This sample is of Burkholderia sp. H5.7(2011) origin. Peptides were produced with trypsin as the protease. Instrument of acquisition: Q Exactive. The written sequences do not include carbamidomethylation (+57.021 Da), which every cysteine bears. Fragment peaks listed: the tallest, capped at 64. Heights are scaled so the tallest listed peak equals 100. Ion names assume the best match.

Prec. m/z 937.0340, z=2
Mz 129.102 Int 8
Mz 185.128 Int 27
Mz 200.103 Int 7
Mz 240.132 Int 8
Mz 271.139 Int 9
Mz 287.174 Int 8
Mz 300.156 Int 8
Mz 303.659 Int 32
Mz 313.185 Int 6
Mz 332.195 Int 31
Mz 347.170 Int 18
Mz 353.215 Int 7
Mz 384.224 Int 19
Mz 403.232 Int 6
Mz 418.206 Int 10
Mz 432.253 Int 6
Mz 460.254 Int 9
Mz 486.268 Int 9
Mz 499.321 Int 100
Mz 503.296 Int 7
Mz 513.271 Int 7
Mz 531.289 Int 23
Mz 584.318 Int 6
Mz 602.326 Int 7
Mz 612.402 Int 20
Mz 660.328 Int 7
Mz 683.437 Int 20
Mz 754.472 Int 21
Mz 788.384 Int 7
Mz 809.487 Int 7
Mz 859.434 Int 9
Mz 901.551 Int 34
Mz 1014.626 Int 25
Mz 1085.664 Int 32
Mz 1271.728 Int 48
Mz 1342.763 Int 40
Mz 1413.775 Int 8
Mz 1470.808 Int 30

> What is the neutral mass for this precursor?
Taking the proton mass 1.00728 off the m/z and then multiplying by 2 gives 1872.053 Da.

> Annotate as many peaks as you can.
- 499.32: y(5)
- 612.40: y(6)
- 683.44: y(7)
- 754.47: y(8)
- 901.55: y(9)
- 1014.63: y(10)
- 1085.66: y(11)
- 1271.73: y(13)
- 1342.76: y(14)
- 1413.78: y(15)
- 1470.81: y(16)
- 185.13: b(2)
- 332.20: b(3)
- 403.23: b(4)
- 460.25: b(5)
- 531.29: b(6)
- 602.33: b(7)
- 788.38: b(9)
- 859.43: b(10)
- 129.10: y(1)-H2O
- 513.27: b(6)-H2O
- 584.32: b(7)-H2O
- 503.30: a(6)
- 200.10: int(AGA)
- 240.13: int(PAA)
- 271.14: int(AGAA)
- 347.17: int(FAGA)
- 353.22: int(AALP)

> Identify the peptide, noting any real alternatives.
ALFAGAAGEALFAALPAALK
Confidence: almost certain, 99%
Not ruled out: none found

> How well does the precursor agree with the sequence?
m/z (calc) = 937.0327; error = +1.3 ppm.

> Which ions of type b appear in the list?
b2, b3, b4, b5, b6, b7, b9 and b10.

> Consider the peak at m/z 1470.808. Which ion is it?
m/z 1470.808 is identified as y(16), representing the last 16 residues (GAAGEALFAALPAALK), charge 1+.

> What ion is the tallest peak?
The ion at m/z 499.321 is y(5), corresponding to the last 5 residues (PAALK), charge 1+.